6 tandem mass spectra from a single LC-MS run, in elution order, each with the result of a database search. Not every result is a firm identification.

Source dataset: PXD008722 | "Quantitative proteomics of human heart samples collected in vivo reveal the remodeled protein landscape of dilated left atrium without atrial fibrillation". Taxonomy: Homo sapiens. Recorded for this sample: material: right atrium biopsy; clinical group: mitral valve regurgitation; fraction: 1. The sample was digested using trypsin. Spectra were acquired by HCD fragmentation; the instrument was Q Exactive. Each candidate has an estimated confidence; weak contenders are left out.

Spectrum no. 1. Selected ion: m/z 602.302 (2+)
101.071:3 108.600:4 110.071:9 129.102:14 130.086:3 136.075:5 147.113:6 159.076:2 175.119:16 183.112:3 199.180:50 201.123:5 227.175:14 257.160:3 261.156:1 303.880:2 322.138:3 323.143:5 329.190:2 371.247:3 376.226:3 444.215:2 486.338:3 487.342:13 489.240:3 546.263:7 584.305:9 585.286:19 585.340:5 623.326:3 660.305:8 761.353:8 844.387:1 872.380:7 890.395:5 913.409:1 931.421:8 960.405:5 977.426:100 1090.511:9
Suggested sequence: IIST(+27.99)TNGGQER (fairly confident)
Theoretical neutral mass: 1202.5891 Da
Fragment assignments: 977.426 [y9], 199.180 [a2], 175.119 [y1], 227.175 [b2], 1090.511 [y10], 660.305 [y6], 761.353 [y7], 546.263 [y5], 872.380 [y8-H2O], 890.395 [y8], 201.123 [int IS], 960.405 [y9-NH3], 183.112 [int IS-H2O], 101.071 [immonium Q], 489.240 [y4]

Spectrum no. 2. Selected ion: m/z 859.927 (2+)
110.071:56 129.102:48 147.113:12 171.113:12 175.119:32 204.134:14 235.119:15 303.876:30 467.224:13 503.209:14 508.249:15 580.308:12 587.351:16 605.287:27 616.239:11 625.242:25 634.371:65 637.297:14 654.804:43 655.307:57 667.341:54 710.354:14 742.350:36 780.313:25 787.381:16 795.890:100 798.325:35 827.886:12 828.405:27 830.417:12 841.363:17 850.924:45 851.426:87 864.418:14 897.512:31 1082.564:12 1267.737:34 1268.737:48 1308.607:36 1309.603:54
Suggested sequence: VAEAHENIIHGS(+27.99)GATGK (tentative) or VAEAHENIIHGSGAT(+27.99)GK (doubtful)
Positional isomers that this scan does not fully resolve.
Fragment assignments, taking the likeliest candidate: 851.426 [prec-H2O++ isotope], 110.071 [immonium H], 129.102 [y1-H2O], 850.924 [prec-H2O++], 742.350 [y8], 605.287 [y7], 508.249 [b5], 710.354 [y14++], 864.418 [b8], 637.297 [b6], 204.134 [y2], 171.113 [b2], 147.113 [y1], 1082.564 [y11]

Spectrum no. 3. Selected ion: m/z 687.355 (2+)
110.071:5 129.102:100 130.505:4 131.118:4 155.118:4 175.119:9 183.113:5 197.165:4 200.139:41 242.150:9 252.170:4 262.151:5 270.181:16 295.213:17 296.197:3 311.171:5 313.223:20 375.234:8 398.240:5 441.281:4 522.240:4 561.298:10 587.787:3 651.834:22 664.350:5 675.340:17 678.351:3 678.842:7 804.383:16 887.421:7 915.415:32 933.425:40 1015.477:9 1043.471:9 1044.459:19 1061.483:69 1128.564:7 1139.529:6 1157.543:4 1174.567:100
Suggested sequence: AKLQT(+27.99)ENGELSR (fairly confident)
Theoretical neutral mass: 1372.6947 Da
Fragment assignments: 1174.567 [y10], 1061.483 [y9], 200.139 [b2], 933.425 [y8], 915.415 [y8-H2O], 651.834 [y11++], 313.223 [b3], 1044.459 [y9-NH3], 295.213 [b3-H2O], 675.340 [y6], 804.383 [y7], 561.298 [y5], 242.150 [int LQ], 1043.471 [y9-H2O], 175.119 [y1], 375.234 [y3], 678.842 [prec-NH3++], 262.151 [y2], 183.113 [b2-NH3], 522.240 [y9-H2O++], 1157.543 [y10-NH3], 441.281 [b4], 296.197 [b3-NH3], 587.787 [y10++], 678.351 [prec-H2O++]

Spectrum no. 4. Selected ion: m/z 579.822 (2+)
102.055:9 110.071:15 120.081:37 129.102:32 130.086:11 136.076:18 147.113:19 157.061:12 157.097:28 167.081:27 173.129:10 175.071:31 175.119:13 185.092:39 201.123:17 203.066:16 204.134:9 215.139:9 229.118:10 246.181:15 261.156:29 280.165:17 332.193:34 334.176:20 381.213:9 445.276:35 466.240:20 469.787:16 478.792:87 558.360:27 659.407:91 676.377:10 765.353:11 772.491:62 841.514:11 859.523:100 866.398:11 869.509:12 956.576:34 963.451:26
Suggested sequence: SS(+27.99)PSLTILAGGK (tentative) or S(+27.99)SPSLTILAGGK (tentative) or (+27.99)-SSPSLTILAGGK (doubtful)
Positional isomers that this scan does not fully resolve.
Fragment assignments, taking the likeliest candidate: 859.523 [y9], 659.407 [y7], 478.792 [y10++], 772.491 [y8], 185.092 [int PS], 445.276 [y5], 332.193 [y4], 956.576 [y10], 129.102 [y1-H2O], 175.071 [a2], 261.156 [y3], 157.097 [int PS-CO], 558.360 [y6], 167.081 [int PS-H2O], 147.113 [y1], 201.123 [int SL], 203.066 [b2], 469.787 [y10-H2O++], 130.086 [y1-NH3], 841.514 [y9-H2O], 173.129 [int SL-CO], 204.134 [y2], 215.139 [int LT]

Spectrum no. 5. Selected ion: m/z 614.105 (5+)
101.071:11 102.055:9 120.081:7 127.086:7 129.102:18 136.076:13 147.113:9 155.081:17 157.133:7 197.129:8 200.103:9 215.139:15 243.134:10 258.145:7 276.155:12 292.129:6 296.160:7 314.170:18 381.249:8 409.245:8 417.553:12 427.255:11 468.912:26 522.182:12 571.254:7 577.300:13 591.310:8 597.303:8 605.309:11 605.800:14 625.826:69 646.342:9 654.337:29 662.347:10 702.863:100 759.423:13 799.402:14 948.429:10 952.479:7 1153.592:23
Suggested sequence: EIAIYQDDLEGDAQVPGPPTGVHASEISR at M+2 (fairly confident)
Theoretical neutral mass: 3063.4785 Da
Fragment assignments: 702.863 [y14++], 625.826 [y12++], 654.337 [y13++], 468.912 [y14+++], 1153.592 [y11], 314.170 [b3], 155.081 [int PG], 215.139 [a2], 799.402 [y7], 136.076 [immonium Y], 577.300 [y11++], 417.553 [y12+++], 522.182 [int YQDD], 427.255 [b4], 101.071 [immonium Q], 662.347 [y6], 243.134 [b2], 948.429 [b8], 102.055 [a1], 200.103 [int AQ], 409.245 [b4-H2O], 591.310 [y5], 197.129 [int VP], 296.160 [y5++], 258.145 [int TGV], 127.086 [int PG-CO], 292.129 [int YQ]

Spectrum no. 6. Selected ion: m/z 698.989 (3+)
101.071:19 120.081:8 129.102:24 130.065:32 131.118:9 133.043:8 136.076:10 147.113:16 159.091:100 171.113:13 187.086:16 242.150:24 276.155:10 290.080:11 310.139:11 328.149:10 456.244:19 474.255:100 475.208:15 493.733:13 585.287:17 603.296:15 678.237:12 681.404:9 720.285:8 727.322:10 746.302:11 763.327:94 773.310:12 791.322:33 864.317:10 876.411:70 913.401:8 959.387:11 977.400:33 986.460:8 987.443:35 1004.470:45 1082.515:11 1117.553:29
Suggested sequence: IGGSEEM(+15.99)AWLQIC(+57.02)EPTEK at M+1 (confident)
Theoretical neutral mass: 2092.9445 Da
Fragment assignments: 159.091 [immonium W], 474.255 [y4], 763.327 [y6], 876.411 [y7], 1004.470 [y8], 987.443 [y8-NH3], 791.322 [b8], 977.400 [b9], 1117.553 [y9], 242.150 [int LQ], 129.102 [y1-H2O], 456.244 [y4-H2O], 101.071 [immonium Q], 585.287 [y5-H2O], 147.113 [y1], 603.296 [y5], 493.733 [y8-H2O++], 171.113 [b2], 773.310 [b8-H2O], 959.387 [b9-H2O], 310.139 [int EPT-H2O], 746.302 [y6-NH3], 290.080 [int C(+57.02)E], 328.149 [int EPT], 727.322 [b8-CH4SO], 276.155 [y2], 133.043 [immonium C(cam)], 913.401 [b9-CH4SO], 720.285 [b7], 986.460 [y8-H2O]